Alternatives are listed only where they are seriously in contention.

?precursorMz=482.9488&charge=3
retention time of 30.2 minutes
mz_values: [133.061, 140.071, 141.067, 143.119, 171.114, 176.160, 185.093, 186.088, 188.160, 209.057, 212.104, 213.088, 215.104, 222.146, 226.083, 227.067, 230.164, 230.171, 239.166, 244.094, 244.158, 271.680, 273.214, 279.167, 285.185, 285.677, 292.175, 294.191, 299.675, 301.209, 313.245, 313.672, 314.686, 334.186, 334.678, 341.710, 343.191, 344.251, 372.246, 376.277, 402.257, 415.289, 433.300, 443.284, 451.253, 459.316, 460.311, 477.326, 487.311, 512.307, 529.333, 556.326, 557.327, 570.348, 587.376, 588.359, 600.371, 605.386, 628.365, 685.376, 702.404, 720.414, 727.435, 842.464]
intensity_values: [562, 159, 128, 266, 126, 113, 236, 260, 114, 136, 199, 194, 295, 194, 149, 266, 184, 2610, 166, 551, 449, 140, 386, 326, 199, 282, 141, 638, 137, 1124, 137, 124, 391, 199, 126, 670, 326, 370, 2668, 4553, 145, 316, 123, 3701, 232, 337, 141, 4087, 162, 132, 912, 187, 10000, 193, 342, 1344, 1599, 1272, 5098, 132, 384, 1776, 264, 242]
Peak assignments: [(376.277, "y1+"), (477.326, "y2+"), (239.166, "y2++"), (605.386, "y3+"), (720.414, "y4+"), (301.209, "b1+"), (372.246, "b2+"), (443.284, "b3+"), (557.327, "b4+"), (628.365, "b5+"), (727.435, "b6+"), (842.464, "b7+"), (459.316, "y2-H2O+"), (230.164, "y2-H2O++"), (587.376, "y3-H2O+"), (588.359, "y3-NH3+"), (294.191, "y3-H2O++"), (702.404, "y4-H2O+"), (273.214, "a1+"), (344.251, "a2+"), (415.289, "a3+"), (529.333, "a4+"), (600.371, "a5+"), (143.119, "int(AV-CO)"), (171.114, "int(AV)"), (186.088, "int(AN)"), (215.104, "int(VD)"), (244.094, "int(DQ)"), (230.171, "cleaved tag")]
Likeliest peptide: [TMT6plex]-AAANAVDQTK[TMT6plex]
ID confidence: secure
Formula: C56[13C]8H109N15[15N]2O20 | Monoisotopic mass: 1445.8244 Da | Bond coverage: 9 of 9 | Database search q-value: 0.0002 | Observed mass: 1445.825 Da | Residues whose order the peaks leave open: none

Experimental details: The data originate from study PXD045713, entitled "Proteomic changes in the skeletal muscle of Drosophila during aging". The sample was sourced from Drosophila melanogaster. Recorded for this sample: run type: fraction series; strain: w1118; material: thorax (skeletal muscle), male; mixed conditions: age 1 week and 8 weeks; fraction: 11. Protease: trypsin. Instrument: Orbitrap Fusion; fragmentation: HCD.